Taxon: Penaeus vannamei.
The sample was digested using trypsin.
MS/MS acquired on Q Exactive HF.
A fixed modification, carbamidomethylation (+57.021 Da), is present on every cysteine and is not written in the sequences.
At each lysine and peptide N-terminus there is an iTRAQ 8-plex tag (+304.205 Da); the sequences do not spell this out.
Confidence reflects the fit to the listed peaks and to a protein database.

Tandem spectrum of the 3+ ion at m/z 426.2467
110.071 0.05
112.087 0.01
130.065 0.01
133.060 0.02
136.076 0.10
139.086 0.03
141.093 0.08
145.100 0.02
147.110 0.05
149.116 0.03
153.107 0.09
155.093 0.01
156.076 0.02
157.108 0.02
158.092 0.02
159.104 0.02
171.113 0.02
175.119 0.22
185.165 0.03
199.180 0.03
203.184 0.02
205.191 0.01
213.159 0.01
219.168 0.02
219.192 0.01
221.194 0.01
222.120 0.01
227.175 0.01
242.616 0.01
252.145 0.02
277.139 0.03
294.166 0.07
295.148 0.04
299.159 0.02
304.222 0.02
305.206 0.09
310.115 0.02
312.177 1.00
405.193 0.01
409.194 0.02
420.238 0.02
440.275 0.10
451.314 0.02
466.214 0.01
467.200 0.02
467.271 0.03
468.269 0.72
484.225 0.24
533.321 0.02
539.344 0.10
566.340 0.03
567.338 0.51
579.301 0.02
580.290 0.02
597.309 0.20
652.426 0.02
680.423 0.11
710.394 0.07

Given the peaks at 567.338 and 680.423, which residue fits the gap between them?
Subtraction gives 113.085, which matches the residue mass of leucine or isoleucine (L/I) (113.084).

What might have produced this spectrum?
- YVILGN[Deamidated]HR	98%

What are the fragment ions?
312.18: y2, 567.34: b2, 484.23: y4, 175.12: y1, 597.31: y5, 680.42: b3, 539.34: a2, 440.28: a1, 136.08: Imm-Y, 710.39: y6, 294.17: y2-H2O, 110.07: Imm-H, 295.15: y2-NH3, 199.18: int. IL-CO, 185.17: int. VI-CO, 299.16: y5(2+), 652.43: a3, 158.09: y1-NH3, 310.12: int. GN[Deamidated]H, 467.20: y4-NH3, 171.11: int. LG, 157.11: y1-H2O, 409.19: y3-H2O, 466.21: y4-H2O, 242.62: y4(2+), 112.09: Imm-R-NH3, 213.16: int. VI, 227.18: int. IL

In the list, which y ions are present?
y1, y2, y4, y5 and y6.

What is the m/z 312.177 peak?
m/z 312.177 is labelled y2, which refers to the last 2 residues (HR), charge 1+.